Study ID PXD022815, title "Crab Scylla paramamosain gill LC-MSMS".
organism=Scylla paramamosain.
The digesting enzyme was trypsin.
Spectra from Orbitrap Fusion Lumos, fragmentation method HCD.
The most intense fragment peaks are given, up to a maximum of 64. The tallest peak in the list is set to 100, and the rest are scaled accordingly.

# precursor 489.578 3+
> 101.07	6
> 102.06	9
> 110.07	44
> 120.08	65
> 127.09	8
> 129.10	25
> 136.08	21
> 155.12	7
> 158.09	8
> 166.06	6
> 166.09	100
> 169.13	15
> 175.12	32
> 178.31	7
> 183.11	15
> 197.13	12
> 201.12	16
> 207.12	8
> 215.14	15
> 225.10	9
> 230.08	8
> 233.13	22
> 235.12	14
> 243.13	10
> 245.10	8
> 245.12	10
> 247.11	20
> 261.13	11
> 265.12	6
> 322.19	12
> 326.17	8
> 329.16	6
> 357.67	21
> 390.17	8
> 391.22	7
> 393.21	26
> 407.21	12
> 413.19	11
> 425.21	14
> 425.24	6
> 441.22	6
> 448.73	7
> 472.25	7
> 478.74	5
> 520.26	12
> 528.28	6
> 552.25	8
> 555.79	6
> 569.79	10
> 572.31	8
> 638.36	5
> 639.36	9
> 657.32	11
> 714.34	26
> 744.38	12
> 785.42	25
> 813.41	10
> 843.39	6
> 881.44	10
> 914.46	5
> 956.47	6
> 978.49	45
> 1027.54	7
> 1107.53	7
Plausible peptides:
1) VM[Oxidation]IEPHRHEGVF, high
Modifications: oxidation on M2 | Chemical formula: C65H99N19O18S | Calculated monoisotopic mass: 1465.7136 Da | Share of listed intensity explained: 43% | Bonds covered: 6 of 11 | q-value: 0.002 | Measured neutral mass: 1465.712 Da | Termini: one end was not made by the enzyme | Order taken from the database: V1-M2, R7-V11
Identified fragments: y1 166.09, y6 744.38, y7 881.44, y7++ 441.22, y8 978.49, y9 1107.53, b2 247.11, b2-CH4SO 183.11, b4-CH4SO 425.24, int. M[Oxidation]IE 390.17, int. PHR 391.22, int. PHRH 528.28, int. PHRHE 657.32, int. PHRHEG 714.34, Imm-E 102.06, Imm-H 110.07, Imm-F 120.08